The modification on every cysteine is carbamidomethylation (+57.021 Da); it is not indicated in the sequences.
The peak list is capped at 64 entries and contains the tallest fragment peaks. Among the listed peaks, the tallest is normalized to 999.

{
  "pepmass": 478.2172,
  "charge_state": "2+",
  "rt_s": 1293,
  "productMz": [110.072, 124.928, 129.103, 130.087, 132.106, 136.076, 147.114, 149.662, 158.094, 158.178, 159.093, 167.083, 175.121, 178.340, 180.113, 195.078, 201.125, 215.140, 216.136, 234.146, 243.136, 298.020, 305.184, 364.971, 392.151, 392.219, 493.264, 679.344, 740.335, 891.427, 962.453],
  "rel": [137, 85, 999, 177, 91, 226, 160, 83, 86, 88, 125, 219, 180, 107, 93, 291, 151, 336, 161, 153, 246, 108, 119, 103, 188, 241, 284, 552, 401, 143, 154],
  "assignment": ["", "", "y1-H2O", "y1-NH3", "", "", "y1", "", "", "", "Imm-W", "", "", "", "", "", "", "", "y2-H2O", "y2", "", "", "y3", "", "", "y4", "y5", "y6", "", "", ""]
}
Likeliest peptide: EM[Oxidation]WTSASK (prob. 99%)
Elemental formula: C40H62N10O15S
Monoisotopic mass: 954.4117 Da
Error: +8.5 ppm
Matched intensity: 46%
Backbone bonds with an ion: 6 of 7

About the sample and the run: Proteins were digested with trypsin. These are HCD spectra acquired on Orbitrap Fusion Lumos.